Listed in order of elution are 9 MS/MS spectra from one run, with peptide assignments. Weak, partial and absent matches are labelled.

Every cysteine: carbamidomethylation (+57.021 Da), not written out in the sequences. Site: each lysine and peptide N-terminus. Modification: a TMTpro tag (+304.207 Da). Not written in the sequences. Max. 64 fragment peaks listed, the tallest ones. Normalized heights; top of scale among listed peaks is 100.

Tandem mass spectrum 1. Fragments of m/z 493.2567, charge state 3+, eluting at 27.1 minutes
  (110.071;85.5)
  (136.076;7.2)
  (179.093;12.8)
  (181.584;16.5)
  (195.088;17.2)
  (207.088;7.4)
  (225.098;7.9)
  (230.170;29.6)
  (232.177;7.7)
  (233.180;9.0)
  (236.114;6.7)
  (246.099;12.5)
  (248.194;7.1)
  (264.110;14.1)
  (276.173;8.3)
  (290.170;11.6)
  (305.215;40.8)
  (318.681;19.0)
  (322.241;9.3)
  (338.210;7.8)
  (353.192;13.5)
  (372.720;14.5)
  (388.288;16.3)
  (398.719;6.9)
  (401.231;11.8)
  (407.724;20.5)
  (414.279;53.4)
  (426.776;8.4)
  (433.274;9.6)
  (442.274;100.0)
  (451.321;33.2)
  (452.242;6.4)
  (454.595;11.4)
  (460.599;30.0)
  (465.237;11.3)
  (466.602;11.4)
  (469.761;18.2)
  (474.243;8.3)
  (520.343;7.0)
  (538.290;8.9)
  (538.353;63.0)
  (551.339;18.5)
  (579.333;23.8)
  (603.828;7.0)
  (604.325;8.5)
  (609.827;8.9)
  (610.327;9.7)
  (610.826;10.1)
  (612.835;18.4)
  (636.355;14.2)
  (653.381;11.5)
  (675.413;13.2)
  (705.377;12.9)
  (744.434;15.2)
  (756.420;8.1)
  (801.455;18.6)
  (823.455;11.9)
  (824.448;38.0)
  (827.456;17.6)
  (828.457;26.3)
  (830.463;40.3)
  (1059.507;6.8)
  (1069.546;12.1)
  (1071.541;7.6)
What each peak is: 451.321 (y1); 538.353 (y2); 675.413 (y3); 338.210 (y3^2); 442.274 (b1); 579.333 (b2); 290.170 (b2^2); 636.355 (b3); 318.681 (b3^2); 520.343 (y2-H2O); 744.434 (y4-H3PO4); 372.720 (y4-H3PO4^2); 801.455 (y5-H3PO4); 401.231 (y5-H3PO4^2); 469.761 (y6-H3PO4^2); 705.377 (b4-H3PO4); 353.192 (b4-H3PO4^2); 465.237 (b6-H3PO4^2); 414.279 (a1); 551.339 (a2); 460.599 (parent-H3PO4^3); 195.088 (internal HG); 207.088 (internal HS-H2O); 225.098 (internal HS); 110.071 (H immonium); 305.215 (intact tag)
Call: HHGS(+79.97)HSK, confident, 99%
Bonds covered: 6 of 6 | From protein: RNA-binding protein, putative (PF3D7_1110400, Q8IIQ7) | Precursor neutral mass: 1476.748 Da | Order not fixed by the main ion series: none

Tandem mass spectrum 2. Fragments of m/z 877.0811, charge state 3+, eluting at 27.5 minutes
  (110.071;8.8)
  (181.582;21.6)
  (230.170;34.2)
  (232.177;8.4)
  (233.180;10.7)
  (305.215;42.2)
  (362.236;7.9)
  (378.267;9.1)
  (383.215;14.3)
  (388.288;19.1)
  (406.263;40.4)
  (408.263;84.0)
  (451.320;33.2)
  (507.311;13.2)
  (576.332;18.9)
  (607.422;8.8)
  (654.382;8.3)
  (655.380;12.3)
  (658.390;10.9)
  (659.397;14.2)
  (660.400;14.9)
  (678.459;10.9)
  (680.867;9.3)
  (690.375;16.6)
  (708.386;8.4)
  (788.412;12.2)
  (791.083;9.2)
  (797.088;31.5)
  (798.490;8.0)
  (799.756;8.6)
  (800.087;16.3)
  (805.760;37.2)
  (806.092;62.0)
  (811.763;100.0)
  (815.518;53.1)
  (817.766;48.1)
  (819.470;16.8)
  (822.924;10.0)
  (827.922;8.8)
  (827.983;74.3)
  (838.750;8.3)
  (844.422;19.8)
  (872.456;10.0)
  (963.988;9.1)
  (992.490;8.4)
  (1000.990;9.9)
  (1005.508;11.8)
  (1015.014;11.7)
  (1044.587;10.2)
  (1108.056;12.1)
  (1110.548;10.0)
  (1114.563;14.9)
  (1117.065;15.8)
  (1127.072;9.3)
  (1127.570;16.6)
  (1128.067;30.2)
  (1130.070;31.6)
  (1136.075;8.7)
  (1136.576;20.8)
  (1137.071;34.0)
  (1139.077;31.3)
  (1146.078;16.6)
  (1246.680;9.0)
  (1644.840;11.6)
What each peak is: 451.320 (y1); 607.422 (y2); 678.459 (y3); 815.518 (y4); 408.263 (y4^2); 1044.587 (y6); 1246.680 (y8); 680.867 (y9^2); 788.412 (y11^2); 406.263 (b1); 507.311 (b2); 798.490 (y4-NH3); 1644.840 (y12-H3PO4); 822.924 (y12-H3PO4^2); 872.456 (y13-H3PO4^2); 576.332 (b3-H3PO4); 690.375 (b4-H3PO4); 378.267 (a1); 844.422 (parent-H3PO4^3); 110.071 (H immonium); 305.215 (intact tag)
Call: TTS(+79.97)NVS(+79.97)TNNTTNDHARK, probable, 95%
Bonds covered: 10 of 16 | From protein: Uncharacterized protein (PF3D7_1115800, Q8IIK7) | Precursor neutral mass: 2628.221 Da | Order not fixed by the main ion series: S3-S6, T7-N8, N12-D13

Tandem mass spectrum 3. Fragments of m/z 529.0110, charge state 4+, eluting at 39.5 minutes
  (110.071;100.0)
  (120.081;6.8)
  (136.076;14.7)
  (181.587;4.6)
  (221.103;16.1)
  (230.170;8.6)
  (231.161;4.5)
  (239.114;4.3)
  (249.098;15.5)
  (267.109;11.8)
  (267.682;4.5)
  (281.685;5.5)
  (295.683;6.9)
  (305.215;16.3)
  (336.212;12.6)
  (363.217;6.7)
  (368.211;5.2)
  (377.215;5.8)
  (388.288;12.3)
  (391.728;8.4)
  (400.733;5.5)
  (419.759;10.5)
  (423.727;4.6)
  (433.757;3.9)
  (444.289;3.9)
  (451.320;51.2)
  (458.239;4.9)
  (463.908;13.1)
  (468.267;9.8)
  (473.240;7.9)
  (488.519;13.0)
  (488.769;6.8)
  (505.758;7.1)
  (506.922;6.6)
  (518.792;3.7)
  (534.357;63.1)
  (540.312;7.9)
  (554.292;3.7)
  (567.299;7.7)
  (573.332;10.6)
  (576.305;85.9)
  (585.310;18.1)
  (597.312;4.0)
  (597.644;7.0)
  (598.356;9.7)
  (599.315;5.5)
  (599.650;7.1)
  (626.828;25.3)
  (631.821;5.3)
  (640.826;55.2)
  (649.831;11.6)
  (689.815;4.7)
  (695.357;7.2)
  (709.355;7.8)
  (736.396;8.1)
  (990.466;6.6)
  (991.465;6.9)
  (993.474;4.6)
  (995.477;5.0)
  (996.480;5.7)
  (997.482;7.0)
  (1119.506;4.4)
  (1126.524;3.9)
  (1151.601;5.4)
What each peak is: 451.320 (y1); 598.356 (y2); 368.211 (y3^2); 231.161 (b1^2); 295.683 (b2^2); 377.215 (b3^2); 433.757 (b4^2); 689.815 (b8^2); 534.357 (y2-CH4SO); 336.212 (y3-CH4SO^2); 423.727 (y4-H2O^2); 631.821 (y8-H3PO4^2); 573.332 (b2-NH3); 736.396 (b3-NH3); 468.267 (b5-H3PO4^2); 518.792 (b6-H3PO4^2); 1151.601 (b7-H3PO4); 576.305 (b7-H3PO4^2); 640.826 (b8-H3PO4^2); 709.355 (b9-H3PO4^2); 239.114 (internal EH-CO); 249.098 (internal EH-H2O); 267.109 (internal EH); 110.071 (H immonium); 136.076 (Y immonium); 305.215 (intact tag)
Call: REYIS(+79.97)TDEHM(+15.99)K, probable, 95% / REYIST(+79.97)DEHM(+15.99)K, unlikely, 5%
Bonds covered: 7 of 10 | From protein: GTPase-activating protein, putative (PF3D7_1405100, Q8IM43) | Precursor neutral mass: 2112.015 Da | Order not fixed by the main ion series: S5-E8

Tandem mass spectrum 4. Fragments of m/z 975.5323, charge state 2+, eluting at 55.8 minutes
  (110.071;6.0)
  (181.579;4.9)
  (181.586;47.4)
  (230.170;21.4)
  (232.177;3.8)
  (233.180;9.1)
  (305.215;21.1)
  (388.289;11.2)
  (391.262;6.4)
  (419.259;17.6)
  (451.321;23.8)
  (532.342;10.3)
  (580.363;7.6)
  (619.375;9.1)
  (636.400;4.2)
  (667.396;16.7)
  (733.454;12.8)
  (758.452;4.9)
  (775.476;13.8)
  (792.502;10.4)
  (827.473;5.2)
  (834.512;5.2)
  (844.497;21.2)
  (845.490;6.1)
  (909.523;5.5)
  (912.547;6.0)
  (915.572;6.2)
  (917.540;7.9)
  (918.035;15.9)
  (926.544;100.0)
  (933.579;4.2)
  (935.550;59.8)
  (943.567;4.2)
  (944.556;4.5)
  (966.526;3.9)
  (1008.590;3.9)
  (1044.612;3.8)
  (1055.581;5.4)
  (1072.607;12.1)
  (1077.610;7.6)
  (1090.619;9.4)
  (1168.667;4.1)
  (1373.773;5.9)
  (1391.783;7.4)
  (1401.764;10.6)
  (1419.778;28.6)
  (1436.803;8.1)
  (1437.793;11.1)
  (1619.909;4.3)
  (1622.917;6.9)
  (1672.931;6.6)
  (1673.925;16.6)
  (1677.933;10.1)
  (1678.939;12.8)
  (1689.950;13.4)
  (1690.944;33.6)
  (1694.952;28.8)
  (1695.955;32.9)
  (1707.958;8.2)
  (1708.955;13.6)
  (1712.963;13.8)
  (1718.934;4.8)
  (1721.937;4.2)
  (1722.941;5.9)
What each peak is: 451.321 (y1); 580.363 (y2); 667.396 (y3); 909.523 (y5); 1008.590 (y6); 419.259 (b1); 532.342 (b2); 619.375 (b3); 775.476 (b4); 1077.610 (y7-H3PO4); 758.452 (b4-NH3); 844.497 (b5-H3PO4); 943.567 (b6-H3PO4); 1072.607 (b7-H3PO4); 1401.764 (b10-H3PO4); 391.262 (a1); 926.544 (parent-H3PO4^2); 966.526 (parent-H2O^2); 305.215 (intact tag)
Call: NLSRS(+79.97)VEISEK, confident, 98%
Bonds covered: 9 of 10 | From protein: Dual specificity protein phosphatase YVH1 (YVH1, O77334) | Precursor neutral mass: 1949.050 Da | Order not fixed by the main ion series: E7-I8

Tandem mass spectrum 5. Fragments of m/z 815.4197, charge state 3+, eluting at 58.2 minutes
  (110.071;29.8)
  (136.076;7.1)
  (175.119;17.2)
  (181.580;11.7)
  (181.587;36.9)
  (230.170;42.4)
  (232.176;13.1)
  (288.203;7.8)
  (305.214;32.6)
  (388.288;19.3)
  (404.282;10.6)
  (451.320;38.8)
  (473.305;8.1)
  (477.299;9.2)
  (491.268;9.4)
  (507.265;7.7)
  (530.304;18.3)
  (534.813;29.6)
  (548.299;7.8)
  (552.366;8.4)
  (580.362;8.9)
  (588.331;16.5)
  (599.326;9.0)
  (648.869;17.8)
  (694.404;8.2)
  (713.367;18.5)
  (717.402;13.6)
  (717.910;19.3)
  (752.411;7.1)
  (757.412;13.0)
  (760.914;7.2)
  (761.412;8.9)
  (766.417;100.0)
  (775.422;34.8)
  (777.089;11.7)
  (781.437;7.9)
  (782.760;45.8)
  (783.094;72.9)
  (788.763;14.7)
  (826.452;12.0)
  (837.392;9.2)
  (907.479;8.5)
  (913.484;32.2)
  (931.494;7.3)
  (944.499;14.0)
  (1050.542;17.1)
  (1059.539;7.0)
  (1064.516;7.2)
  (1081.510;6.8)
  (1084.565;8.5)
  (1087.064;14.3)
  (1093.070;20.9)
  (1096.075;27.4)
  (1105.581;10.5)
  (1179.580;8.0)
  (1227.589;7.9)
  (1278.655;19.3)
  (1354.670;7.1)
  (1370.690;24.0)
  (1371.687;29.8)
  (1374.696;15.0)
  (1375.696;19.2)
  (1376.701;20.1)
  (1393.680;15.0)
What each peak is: 175.119 (y1); 288.203 (y2); 530.304 (y4); 477.299 (b3^2); 534.813 (b4^2); 648.869 (b6^2); 717.402 (b7^2); 760.914 (b8^2); 599.326 (y5-H3PO4); 713.367 (y6-H3PO4); 826.452 (y7-H3PO4); 913.484 (y8-H3PO4); 1050.542 (y9-H3PO4); 1179.580 (y10-H3PO4); 1278.655 (y11-H3PO4); 1393.680 (y12-H3PO4); 782.760 (parent-H3PO4^3); 110.071 (H immonium); 305.214 (intact tag); 717.910 (b7^2 M+1); 761.412 (b8^2 M+1); 783.094 (parent-H3PO4^3 M+1)
Call: TKDDVEHSINS(+79.97)NQIR, confident, 99%
Bonds covered: 8 of 14 | From protein: Chorein N-terminal domain-containing protein (PF3D7_0522400, C0H4F8) | Precursor neutral mass: 2443.237 Da | Order not fixed by the main ion series: T1-D3, V5-E6, I9-S11, N12-Q13

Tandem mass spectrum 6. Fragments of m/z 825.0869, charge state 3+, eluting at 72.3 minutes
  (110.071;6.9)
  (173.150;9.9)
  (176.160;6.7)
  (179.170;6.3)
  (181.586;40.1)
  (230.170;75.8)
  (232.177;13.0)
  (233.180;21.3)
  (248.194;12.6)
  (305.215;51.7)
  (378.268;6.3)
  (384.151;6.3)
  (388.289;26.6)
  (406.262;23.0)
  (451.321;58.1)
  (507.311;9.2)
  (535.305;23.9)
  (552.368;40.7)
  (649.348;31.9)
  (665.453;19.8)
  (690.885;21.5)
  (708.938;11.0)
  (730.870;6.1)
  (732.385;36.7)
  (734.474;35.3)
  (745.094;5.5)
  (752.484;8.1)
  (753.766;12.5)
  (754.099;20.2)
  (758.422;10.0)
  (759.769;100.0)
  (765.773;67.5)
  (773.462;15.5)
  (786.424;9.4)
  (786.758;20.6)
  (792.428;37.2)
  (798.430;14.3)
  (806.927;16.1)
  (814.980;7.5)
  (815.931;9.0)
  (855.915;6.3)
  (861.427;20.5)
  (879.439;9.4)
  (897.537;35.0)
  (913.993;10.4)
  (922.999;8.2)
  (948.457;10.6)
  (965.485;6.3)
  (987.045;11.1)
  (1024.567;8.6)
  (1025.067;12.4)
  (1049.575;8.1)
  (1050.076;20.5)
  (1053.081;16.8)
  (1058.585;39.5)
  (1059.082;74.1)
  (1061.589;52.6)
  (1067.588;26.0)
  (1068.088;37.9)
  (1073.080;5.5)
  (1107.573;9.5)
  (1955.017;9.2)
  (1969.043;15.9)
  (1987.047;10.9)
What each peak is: 451.321 (y1); 552.368 (y2); 665.453 (y3); 406.262 (b1); 535.305 (b2); 649.348 (b3); 734.474 (y4-H3PO4); 897.537 (y5-H3PO4); 708.938 (y7-H3PO4^2); 773.462 (y8-H3PO4^2); 732.385 (b4-H3PO4); 861.427 (b5-H3PO4); 948.457 (b6-H3PO4); 690.885 (b7-H3PO4^2); 730.870 (b7-H2O^2); 855.915 (b9-H3PO4^2); 378.268 (a1); 507.311 (a2); 792.428 (parent-H3PO4^3); 305.215 (intact tag)
Call: TENT(+79.97)ESKYS(+79.97)LTK, probable, 95%
Bonds covered: 6 of 11 | From protein: Nucleoside transporter 2 (PF3D7_0824400, Q8IB78) | Precursor neutral mass: 2472.239 Da | Order not fixed by the main ion series: T4-S9

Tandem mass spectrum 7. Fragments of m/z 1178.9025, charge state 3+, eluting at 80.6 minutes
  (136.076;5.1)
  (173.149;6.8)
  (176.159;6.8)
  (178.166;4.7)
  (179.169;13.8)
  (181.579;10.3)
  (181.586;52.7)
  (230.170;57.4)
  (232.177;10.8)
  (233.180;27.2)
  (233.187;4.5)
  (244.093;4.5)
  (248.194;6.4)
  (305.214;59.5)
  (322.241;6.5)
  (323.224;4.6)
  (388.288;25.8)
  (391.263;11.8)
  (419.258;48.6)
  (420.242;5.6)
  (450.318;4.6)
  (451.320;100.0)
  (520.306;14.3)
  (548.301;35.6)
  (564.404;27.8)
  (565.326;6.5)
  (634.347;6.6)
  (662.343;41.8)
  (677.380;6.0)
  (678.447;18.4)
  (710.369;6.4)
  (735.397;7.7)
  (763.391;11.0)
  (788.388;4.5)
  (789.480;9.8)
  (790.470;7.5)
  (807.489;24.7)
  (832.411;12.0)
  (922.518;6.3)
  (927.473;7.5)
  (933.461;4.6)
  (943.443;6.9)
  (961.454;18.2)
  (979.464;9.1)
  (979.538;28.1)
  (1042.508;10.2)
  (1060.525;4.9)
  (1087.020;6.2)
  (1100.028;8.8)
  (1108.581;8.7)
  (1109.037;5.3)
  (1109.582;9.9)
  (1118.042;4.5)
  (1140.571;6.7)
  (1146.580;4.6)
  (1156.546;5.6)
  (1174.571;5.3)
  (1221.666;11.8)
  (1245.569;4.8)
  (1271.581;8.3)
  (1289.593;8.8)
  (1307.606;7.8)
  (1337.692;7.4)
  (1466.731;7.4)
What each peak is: 451.320 (y1); 564.404 (y2); 678.447 (y3); 807.489 (y4); 922.518 (y5); 979.538 (y6); 1108.581 (y7); 1221.666 (y8); 419.258 (b1); 548.301 (b2); 662.343 (b3); 763.391 (b4); 789.480 (y4-H2O); 790.470 (y4-NH3); 832.411 (b5-H3PO4); 961.454 (b6-H3PO4); 1060.525 (b7-H3PO4); 1174.571 (b8-H3PO4); 1289.593 (b9-H3PO4); 391.263 (a1); 520.306 (a2); 634.347 (a3); 735.397 (a4); 244.093 (internal EN); 677.380 (internal KED); 136.076 (Y immonium); 305.214 (intact tag); 1109.582 (y7 M+1)
Call: NENTS(+79.97)EVNDYSKEDIEGDENLK, likely, 75% / NENTSEVNDYS(+79.97)KEDIEGDENLK, unlikely, 15% / NENTSEVNDY(+79.97)SKEDIEGDENLK, unlikely, 5%
From protein: CUGBP Elav-like family member 1 (PF3D7_1359400, Q8IDB7) | Precursor neutral mass: 3533.686 Da

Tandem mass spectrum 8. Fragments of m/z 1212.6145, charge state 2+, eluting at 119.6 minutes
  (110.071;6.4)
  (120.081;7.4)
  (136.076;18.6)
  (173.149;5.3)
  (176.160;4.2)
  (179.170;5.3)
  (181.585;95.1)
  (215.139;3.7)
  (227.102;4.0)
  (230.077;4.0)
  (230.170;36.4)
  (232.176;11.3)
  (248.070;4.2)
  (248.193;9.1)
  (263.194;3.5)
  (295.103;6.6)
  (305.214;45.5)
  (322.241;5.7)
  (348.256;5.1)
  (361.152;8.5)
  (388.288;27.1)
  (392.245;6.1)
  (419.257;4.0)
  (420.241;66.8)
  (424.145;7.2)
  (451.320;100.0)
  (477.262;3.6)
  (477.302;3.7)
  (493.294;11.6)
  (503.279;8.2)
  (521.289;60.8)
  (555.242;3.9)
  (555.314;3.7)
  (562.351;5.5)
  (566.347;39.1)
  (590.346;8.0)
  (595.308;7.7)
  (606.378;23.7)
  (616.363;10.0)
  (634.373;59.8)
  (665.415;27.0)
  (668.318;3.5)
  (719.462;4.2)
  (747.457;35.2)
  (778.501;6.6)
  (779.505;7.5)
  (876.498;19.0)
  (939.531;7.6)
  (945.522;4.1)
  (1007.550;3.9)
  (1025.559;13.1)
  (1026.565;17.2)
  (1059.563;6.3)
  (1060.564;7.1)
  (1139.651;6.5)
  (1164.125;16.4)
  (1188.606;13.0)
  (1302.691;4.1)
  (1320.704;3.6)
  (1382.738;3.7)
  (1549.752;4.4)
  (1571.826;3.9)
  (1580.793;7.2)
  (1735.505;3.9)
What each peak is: 451.320 (y1); 566.347 (y2); 665.415 (y3); 778.501 (y4); 1025.559 (y6); 420.241 (b1); 521.289 (b2); 634.373 (b3); 747.457 (b4); 876.498 (b5); 1007.550 (y6-H2O); 503.279 (b2-H2O); 616.363 (b3-H2O); 945.522 (b6-H3PO4); 1059.563 (b7-H3PO4); 1188.606 (b8-H3PO4); 392.245 (a1); 493.294 (a2); 606.378 (a3); 719.462 (a4); 215.139 (internal TI); 248.070 (internal SC); 361.152 (internal ISC); 305.214 (intact tag); 1060.564 (b7-H3PO4 M+1)
Call: DTIIES(+79.97)NEISCIVDK, confident, 99%
Bonds covered: 10 of 14 | From protein: Protein PF3D7_1417600 (PF14_0175, Q8ILR9) | Precursor neutral mass: 2423.214 Da | Order not fixed by the main ion series: S6-I9, S10-C11

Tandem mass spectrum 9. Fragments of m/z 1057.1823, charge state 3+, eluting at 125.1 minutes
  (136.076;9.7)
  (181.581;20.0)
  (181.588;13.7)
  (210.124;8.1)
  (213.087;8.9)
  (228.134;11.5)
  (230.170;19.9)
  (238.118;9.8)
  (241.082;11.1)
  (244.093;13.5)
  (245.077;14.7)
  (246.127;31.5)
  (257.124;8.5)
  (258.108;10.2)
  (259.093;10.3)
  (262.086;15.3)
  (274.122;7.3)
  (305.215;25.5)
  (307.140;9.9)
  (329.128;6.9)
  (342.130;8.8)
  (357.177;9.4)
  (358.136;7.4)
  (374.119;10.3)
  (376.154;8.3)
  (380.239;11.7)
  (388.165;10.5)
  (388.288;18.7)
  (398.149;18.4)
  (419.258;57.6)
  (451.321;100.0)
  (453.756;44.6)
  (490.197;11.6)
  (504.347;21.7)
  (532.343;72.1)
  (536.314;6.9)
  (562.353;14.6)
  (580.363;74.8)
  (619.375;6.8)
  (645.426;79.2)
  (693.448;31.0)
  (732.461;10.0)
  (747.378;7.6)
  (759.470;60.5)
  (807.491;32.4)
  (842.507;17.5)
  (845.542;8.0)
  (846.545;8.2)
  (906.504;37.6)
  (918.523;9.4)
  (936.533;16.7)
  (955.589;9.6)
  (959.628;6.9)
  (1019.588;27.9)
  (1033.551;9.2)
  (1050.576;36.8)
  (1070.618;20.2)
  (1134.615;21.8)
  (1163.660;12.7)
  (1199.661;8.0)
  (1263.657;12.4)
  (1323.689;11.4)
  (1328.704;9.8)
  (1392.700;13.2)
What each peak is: 451.321 (y1); 580.363 (y2); 693.448 (y3); 807.491 (y4); 936.533 (y5); 1050.576 (y6); 1163.660 (y7); 1323.689 (y8); 419.258 (b1); 532.343 (b2); 645.426 (b3); 759.470 (b4); 906.504 (b5); 1019.588 (b6); 1134.615 (b7); 1263.657 (b8); 1392.700 (b9); 562.353 (y2-H2O); 918.523 (y5-H2O); 1033.551 (y6-NH3); 842.507 (b5-CH4SO); 955.589 (b6-CH4SO); 1070.618 (b7-CH4SO); 1199.661 (b8-CH4SO); 1328.704 (b9-CH4SO); 504.347 (a2); 228.134 (internal LN); 241.082 (internal EE-H2O); 244.093 (internal NE); 245.077 (internal DE); 246.127 (internal CI-CO); 259.093 (internal EE); 262.086 (internal NM(+15.99)); 274.122 (internal CI); 357.177 (internal INE); 358.136 (internal NEN); 374.119 (internal DEE); 376.154 (internal M(+15.99)LD); 388.165 (internal CIN); 490.197 (internal NM(+15.99)LD); 305.215 (intact tag)
Call: NILNM(+15.99)LDEETSS(+79.97)VCINENLEK, possible, 50% / NILNM(+15.99)LDEETS(+79.97)SVCINENLEK, possible, 45%
From protein: Coatomer subunit beta, putative (PF3D7_1429800, Q8ILG6) | Precursor neutral mass: 3168.525 Da

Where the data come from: The sample material stems from Plasmodium falciparum 3D7. The study examines how stimulation loop phosphorylation (T695) and cGMP binding regulate the Plasmodium falciparum cGMP-dependent protein kinase PKG during egress. Schizonts from a PKG-GFP control line and rapamycin-treated T695A and T695E mutant lines were synchronised with compound 2, released for 15 minutes, and profiled by TMTpro 18-plex phosphoproteomics. All conditions are mixed in each run. The sample: strain: 3D7; material: schizonts; treatment: compound 2 for 2 h then washout for 15 min; extract: phosphopeptides (SMOAC TiO2 and Fe-NTA), high pH reversed-phase fraction; tmt mix: PKG-GFP control, pkg T695A and pkg T695E lines (rapamycin treated), 3 biological x 2 technical replicates; fraction: 4. Cleavage enzyme: trypsin. Which instrument and fragmentation? Orbitrap Eclipse and HCD.